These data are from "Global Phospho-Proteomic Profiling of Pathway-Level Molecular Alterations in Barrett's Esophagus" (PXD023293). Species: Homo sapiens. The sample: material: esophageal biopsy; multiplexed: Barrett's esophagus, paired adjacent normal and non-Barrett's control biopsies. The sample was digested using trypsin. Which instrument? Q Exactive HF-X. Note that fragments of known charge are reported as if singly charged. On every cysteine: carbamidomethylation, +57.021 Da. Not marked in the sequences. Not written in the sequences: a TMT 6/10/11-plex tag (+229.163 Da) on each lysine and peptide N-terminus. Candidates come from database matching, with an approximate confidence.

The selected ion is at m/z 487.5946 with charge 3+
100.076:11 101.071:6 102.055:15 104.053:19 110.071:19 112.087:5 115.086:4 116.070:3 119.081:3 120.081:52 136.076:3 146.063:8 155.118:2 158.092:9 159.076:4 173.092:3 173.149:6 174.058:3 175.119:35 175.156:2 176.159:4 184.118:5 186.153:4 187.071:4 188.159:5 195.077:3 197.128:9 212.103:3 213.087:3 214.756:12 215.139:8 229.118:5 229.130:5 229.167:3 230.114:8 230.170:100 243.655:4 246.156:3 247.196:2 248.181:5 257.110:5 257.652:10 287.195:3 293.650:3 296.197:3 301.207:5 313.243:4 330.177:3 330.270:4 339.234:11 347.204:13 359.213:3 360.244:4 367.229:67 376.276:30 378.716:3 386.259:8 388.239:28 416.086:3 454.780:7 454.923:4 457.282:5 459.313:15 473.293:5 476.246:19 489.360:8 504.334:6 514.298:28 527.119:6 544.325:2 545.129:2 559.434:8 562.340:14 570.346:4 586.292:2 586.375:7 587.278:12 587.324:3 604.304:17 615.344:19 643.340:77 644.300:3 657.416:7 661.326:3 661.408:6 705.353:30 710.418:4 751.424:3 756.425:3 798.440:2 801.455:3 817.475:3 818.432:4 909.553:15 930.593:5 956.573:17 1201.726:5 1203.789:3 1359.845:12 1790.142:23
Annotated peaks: y1 at 175.119, y2 at 246.156, y3 at 347.204, y4 at 476.246, y5 at 604.304, y6 at 705.353, y7 at 818.432, b1 at 367.229, b1++ at 184.118, b2 at 514.298, b2++ at 257.652, b3 at 643.340, b4 at 756.425, b4++ at 378.716, y1-NH3 at 158.092, y2-NH3 at 229.130, y3-NH3 at 330.177, y4-NH3++ at 230.114, y5-H2O at 586.292, y5-NH3 at 587.278, y5-H2O++ at 293.650, a1 at 339.234, a3 at 615.344, TA internal at 173.092, IT-H2O internal at 197.128, IT internal at 215.139, Q immonium at 101.071, E immonium at 102.055, H immonium at 110.071, R-NH3 immonium at 112.087, F immonium at 120.081, tag ion at 230.170
Candidate sequences: {"HFEITQETAR": "99%"}
Modifications: only the fixed ones
Precursor mass error: -0.2 ppm
Matched intensity: 58%
Backbone bonds with an ion: 9 of 9
Organism: Homo sapiens
Precursor neutral mass: 1459.762 Da